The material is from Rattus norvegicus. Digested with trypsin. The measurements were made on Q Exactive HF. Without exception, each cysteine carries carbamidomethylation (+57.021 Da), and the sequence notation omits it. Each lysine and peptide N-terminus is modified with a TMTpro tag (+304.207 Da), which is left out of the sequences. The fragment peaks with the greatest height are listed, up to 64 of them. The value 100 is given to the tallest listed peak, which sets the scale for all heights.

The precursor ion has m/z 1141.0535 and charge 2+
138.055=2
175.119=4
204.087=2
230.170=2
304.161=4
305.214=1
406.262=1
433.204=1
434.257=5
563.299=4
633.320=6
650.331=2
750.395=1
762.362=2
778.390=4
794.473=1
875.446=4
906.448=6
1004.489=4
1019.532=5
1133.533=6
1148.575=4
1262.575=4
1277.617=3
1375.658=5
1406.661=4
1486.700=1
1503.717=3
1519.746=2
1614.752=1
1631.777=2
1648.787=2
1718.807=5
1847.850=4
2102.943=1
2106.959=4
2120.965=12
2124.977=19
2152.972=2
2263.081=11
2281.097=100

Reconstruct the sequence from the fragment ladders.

The 2+ precursor ion, m/z 1141.0535, has neutral mass 2280.092 Da.

We read the y series from the C-terminus, starting from water plus a proton (19.018):
y1 175.119: +156.101 = R
y2 304.161: +129.042 = E
y3 433.204: +129.043 = E
y5 633.320: +200.116 = possibly L/I + S, or T + V
y6 762.362: +129.042 = E
y7 875.446: +113.084 = L/I
y8 1004.489: +129.043 = E
y9 1133.533: +129.044 = E
y10 1262.575: +129.042 = E
y11 1375.658: +113.083 = L/I
y12 1503.717: +128.059 = Q
y13 1631.777: +128.060 = Q
y14 1718.807: +87.030 = S
y15 1847.850: +129.043 = E
Between the last y ion and the whole peptide (MH+): 433.25 = E with the terminal +304.21

b-ion ladder, read starting at the N-terminus, from a single proton (1.007):
b1 434.257: +433.250 = E with the terminal +304.21
b2 563.299: +129.042 = E
b3 650.331: +87.032 = S
b4 778.390: +128.059 = Q
b5 906.448: +128.058 = Q
b6 1019.532: +113.084 = L/I
b7 1148.575: +129.043 = E
b8 1277.617: +129.042 = E
b9 1406.661: +129.044 = E
b10 1519.746: +113.085 = L/I
b11 1648.787: +129.041 = E

Partial sequence: EESQQLEEELE[gap 200.116]EER. L is written for L/I.

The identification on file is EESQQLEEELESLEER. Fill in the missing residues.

- SL: calculated 200.116, observed 200.116
Total: 2280.093 Da calculated, 2280.092 Da from the precursor.

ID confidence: 0.99
Peak labels:
175.12  y1+
304.16  y2+
305.21  intact tag
406.26  a1+
433.20  y3+
434.26  b1+
563.30  b2+
633.32  y5+
650.33  b3+
750.40  a4+
762.36  y6+
778.39  b4+
875.45  y7+
906.45  b5+
1004.49  y8+
1019.53  b6+
1133.53  y9+
1148.58  b7+
1262.58  y10+
1277.62  b8+
1375.66  y11+
1406.66  b9+
1486.70  y12-NH3+
1503.72  y12+
1519.75  b10+
1614.75  y13-NH3+
1631.78  y13+
1648.79  b11+
1718.81  y14+
1847.85  y15+
2281.10  precursor+